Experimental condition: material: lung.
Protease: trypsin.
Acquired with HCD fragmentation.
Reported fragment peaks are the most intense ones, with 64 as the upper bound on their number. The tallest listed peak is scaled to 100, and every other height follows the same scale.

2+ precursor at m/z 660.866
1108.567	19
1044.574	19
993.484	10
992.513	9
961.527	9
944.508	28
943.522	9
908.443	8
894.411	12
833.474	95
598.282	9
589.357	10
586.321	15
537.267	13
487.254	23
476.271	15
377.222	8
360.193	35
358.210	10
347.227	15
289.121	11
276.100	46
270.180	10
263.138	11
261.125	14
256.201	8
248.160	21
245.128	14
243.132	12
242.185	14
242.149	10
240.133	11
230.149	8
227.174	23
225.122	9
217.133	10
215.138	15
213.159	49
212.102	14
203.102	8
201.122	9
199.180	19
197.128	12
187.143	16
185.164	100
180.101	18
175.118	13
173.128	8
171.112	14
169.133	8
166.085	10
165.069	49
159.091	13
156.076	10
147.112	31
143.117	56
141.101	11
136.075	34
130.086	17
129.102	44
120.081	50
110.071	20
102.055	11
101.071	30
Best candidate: VIM(+15.99)QPFLEVTK [99%]
Modifications: oxidation on M3 | Share of listed intensity explained: 51% | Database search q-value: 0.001 | Termini: one end was not made by the enzyme | Order not shown by the fragments: V1-I2, P5-F6
Peak annotations: imm(Q) (101.071) | imm(E) (102.055) | imm(F) (120.081) | y1-H2O (129.102) | y1-NH3 (130.086) | y1 (147.112) | a2 (185.164) | b2 (213.159) | y2-H2O (230.149) | y2 (248.160) | y3 (347.227) | int(PFL) (358.210) | b3 (360.193) | y4 (476.271) | int(PFLE) (487.254) | int(PFLEV) (586.321) | y5 (589.357) | y7 (833.474) | y8-H2O (943.522) | y8-NH3 (944.508) | y8 (961.527) | y9-CH4SO (1044.574) | y9 (1108.567)